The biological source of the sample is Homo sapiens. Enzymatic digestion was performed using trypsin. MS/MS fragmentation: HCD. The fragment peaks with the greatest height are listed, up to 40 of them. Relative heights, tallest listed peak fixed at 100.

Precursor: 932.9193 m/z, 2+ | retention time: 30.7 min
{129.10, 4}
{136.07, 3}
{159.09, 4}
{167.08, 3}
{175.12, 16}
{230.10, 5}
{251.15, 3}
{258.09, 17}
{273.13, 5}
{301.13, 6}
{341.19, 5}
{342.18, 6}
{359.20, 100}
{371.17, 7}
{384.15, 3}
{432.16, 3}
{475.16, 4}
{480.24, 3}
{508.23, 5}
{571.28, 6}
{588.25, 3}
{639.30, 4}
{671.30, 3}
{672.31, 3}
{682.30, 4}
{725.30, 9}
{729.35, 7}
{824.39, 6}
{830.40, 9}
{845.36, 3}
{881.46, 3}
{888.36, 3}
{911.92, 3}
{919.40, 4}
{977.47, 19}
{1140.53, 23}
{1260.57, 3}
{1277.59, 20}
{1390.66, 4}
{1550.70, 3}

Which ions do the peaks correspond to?
y1 175.12 | y3 359.20 | y5 571.28 | y7 729.35 | y8 830.40 | y9 977.47 | y10 1140.53 | y11 1277.59 | y11(2+) 639.30 | y12 1390.66 | y13 1550.70 | y14(2+) 824.39 | b4 475.16 | b5 588.25 | b6 725.30 | b7 888.36 | y3-18 341.19 | y3-17 342.18 | y9-18(2+) 480.24 | y11-17 1260.57 | PC(cam)-28 internal 230.10 | IH internal 251.15 | PC(cam) internal 258.09 | HY-28 internal 273.13 | HY internal 301.13 | PC(cam)I internal 371.17 | PC(cam)IH internal 508.23 | PC(cam)IHY internal 671.30 | Imm-Y 136.07

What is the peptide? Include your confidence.
(carb)-SSPC(cam)IHYFTGTPDPSR
Conf.: 99%

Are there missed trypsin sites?
No missed cleavages.

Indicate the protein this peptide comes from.
Secernin-1 (SCRN1, Q12765), residues 287 to 302.